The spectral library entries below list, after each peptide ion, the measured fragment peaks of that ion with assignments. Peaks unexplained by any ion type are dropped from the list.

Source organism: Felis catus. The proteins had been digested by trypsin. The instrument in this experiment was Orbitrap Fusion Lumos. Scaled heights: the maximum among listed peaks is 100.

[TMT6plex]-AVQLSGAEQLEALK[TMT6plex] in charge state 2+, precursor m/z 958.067
<pre>
101.070|8% <Imm-Q>
230.169|91% <cleaved tag>
273.211|22% <a1>
301.207|84% <b1>
372.279|17% <a2>
376.275|73% <y1>
400.275|58% <b2>
489.360|36% <y2>
500.338|20% <a3>
528.333|100% <b3>
560.397|49% <y3>
641.417|50% <b4>
689.434|26% <y4>
728.449|33% <b5>
785.471|35% <b6>
802.520|36% <y5>
856.509|28% <b7>
930.587|14% <y6>
949.558|26% <precursor-NH3(2+)>
985.548|32% <b8>
1113.610|41% <b9>
1187.681|31% <y9>
1226.688|19% <b10>
1274.710|43% <y10>
1355.724|24% <b11>
1387.788|25% <y11>
1426.771|25% <b12>
1515.850|17% <y12>
</pre>
Confidence: 99%

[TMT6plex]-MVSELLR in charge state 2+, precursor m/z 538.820
<pre>
102.054|8% <Imm-E>
158.091|17% <y1-NH3>
175.118|100% <y1>
230.169|52% <cleaved tag>
271.175|20% <y2-NH3>
288.201|14% <y2>
361.211|11% <b1>
384.258|12% <y3-NH3>
401.285|87% <y3>
460.275|12% <b2>
547.308|11% <b3>
617.355|13% <y5>
648.356|10% <a4>
676.351|62% <b4>
716.428|17% <y6>
789.434|56% <b5>
902.515|16% <b6>
</pre>
Confidence: 99%